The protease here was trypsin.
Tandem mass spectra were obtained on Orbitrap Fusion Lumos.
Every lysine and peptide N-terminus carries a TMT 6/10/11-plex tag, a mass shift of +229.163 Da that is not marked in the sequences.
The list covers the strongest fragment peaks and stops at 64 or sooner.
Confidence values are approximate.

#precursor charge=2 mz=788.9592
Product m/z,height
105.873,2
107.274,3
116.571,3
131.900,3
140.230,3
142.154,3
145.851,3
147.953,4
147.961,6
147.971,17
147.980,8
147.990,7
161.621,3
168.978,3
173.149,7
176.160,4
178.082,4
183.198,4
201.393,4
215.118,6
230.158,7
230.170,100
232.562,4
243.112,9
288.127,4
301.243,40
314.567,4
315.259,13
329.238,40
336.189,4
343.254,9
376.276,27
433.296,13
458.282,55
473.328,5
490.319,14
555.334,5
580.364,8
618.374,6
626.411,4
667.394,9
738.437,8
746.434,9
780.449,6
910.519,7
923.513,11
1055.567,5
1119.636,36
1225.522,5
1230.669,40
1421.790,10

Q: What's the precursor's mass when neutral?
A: Evaluating 2 × (m/z − 1.00728) gives 1575.904 Da.

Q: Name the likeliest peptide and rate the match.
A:
1) LDPVNAASFGK	99%

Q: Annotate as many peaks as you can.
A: 230.170: whole tag; 315.259: a1; 343.254: b1; 376.276: y1; 433.296: y2; 458.282: b2; 555.334: b3; 580.364: y3; 667.394: y4; 738.437: y5; 780.449: prec-NH3(2+); 910.519: b7; 923.513: y7; 1119.636: y9